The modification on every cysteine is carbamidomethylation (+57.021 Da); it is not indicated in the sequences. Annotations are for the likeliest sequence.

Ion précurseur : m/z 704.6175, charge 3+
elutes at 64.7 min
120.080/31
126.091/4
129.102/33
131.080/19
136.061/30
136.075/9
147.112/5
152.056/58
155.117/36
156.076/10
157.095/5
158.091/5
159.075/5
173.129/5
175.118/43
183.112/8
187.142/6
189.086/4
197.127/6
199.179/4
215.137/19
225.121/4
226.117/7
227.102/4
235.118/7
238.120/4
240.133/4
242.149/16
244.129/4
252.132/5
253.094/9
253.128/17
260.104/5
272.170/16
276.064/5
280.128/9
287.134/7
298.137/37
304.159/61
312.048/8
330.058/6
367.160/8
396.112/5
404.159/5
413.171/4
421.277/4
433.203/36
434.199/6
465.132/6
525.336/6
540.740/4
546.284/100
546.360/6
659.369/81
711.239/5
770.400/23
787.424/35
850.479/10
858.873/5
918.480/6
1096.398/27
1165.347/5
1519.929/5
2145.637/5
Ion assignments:
546.284 y4
659.369 y5
304.159 y2
175.118 y1
298.137 b3-H3PO4
433.203 y3
787.424 y6
1096.398 b9-H3PO4
770.400 y6-NH3
242.149 int QI
253.094 a2
183.112 b2-H3PO4
287.134 y2-NH3
465.132 b4-H3PO4
404.159 int DKC
858.873 y13++
260.104 int MQ
396.112 b3
158.091 y1-NH3
276.064 int CD
244.129 int DK
Proposed peptide: S(ph)LDS(ph)LDKCDMQILEER
Confidence: 99%
Other contenders: none found
Modifications: phosphorylation on S1 and phosphorylation on S4
Chemical formula: C79H136N22O37P2S2
Calculated monoisotopic mass: 2110.8353 Da
Precursor error: -2.2 ppm
Cleavages seen: 7 of 15
From protein: Protein furry homolog (Fry, E9Q8I9)
Species: Mus musculus
Observed mass: 2110.831 Da
Stretches of unproven order: S1-D3, S4-M10

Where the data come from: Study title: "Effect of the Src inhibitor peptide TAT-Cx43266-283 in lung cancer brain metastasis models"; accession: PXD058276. Species of origin: Mus musculus. Experimental condition: extract: phosphopeptides (titanium dioxide enrichment). The digest was prepared with trypsin. MS/MS acquired on Q Exactive.